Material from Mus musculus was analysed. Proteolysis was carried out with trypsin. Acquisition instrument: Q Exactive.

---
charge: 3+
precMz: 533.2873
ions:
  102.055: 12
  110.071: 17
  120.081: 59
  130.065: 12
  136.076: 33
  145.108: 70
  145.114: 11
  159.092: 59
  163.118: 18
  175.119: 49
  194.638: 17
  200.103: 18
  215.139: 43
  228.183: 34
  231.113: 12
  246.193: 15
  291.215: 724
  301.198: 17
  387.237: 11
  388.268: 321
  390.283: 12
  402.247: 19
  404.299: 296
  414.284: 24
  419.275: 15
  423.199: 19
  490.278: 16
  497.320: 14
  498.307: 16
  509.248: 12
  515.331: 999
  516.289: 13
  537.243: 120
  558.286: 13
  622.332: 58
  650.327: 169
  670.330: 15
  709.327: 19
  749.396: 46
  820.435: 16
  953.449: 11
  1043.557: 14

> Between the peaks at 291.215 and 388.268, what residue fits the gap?
Gap 97.053: proline (P), residue mass 97.053.

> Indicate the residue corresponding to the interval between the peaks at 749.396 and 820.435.
A difference of 71.039 is observed; it matches alanine (A), residue mass 71.037.

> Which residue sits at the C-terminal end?
K, lysine.

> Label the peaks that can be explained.
y1 = 291.215, y2 = 388.268, y2++ = 194.638, b2 = 423.199, b3 = 537.243, b4 = 650.327, b5 = 749.396, b6 = 820.435, a3 = 509.248, a4 = 622.332, int AQ = 200.103, imm F = 120.081, imm Y = 136.076, cleaved tag = 145.108

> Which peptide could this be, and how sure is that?
- (itraq4)-YDNLVAQFDPK(itraq4) (very strong, 99%)

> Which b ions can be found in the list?
b2, b3, b4, b5 and b6.

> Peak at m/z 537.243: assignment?
The peak at m/z 537.243 belongs to b3, i.e. the first 3 residues (YDN), charge 1+.

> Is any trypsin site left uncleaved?
No site was missed.